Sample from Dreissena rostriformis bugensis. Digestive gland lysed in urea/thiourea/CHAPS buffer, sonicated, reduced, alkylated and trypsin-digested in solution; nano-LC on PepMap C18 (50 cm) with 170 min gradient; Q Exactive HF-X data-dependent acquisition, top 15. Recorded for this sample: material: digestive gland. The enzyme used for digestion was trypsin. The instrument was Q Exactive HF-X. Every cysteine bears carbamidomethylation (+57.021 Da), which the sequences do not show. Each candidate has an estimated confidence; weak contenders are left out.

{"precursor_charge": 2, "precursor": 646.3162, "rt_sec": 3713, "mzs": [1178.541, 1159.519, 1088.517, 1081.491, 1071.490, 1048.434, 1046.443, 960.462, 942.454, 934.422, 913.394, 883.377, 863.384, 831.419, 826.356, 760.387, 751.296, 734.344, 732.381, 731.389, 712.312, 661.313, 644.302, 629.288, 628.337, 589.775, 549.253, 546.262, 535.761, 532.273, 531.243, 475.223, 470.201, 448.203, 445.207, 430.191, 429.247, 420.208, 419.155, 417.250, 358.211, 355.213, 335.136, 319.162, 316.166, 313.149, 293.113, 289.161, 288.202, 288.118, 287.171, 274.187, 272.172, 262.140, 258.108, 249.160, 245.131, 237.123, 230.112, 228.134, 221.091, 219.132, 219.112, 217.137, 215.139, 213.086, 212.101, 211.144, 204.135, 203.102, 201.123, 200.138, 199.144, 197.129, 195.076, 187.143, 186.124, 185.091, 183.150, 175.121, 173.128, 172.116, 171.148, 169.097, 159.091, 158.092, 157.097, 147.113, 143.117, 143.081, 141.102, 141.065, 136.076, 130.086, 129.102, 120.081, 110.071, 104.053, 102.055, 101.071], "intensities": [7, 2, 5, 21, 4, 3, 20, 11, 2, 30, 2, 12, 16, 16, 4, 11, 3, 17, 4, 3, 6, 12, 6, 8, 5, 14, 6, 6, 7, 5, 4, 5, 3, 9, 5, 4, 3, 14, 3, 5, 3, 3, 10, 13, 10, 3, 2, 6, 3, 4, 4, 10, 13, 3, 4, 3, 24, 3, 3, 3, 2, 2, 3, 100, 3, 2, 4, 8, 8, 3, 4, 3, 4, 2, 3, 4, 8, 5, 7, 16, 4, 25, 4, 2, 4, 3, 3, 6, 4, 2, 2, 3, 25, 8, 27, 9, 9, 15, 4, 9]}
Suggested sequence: IPFAESTAGENR - 99%
Modified residues: none
Formula: C55H86N16O20
Precursor mass error: -2.0 ppm
Bond coverage: 9 of 11
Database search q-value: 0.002
Measured neutral mass: 1290.618 Da
Order not fixed by the main ion series: S6-T7, G9-E10
Fragment ions:
* 175.121 = y1
* 289.161 = y2
* 475.223 = y4
* 546.262 = y5
* 734.344 = y7
* 863.384 = y8
* 934.422 = y9
* 1081.491 = y10
* 1178.541 = y11
* 589.775 = y11(2+)
* 211.144 = b2
* 358.211 = b3
* 429.247 = b4
* 158.092 = y1-NH3
* 183.150 = a2
* 212.101 = internal TAG-H2O
* 230.112 = internal TAG
* 258.108 = internal AGE
* 288.118 = internal AES
* 316.166 = internal PFA
* 445.207 = internal PFAE
* 102.055 = immonium E
* 120.081 = immonium F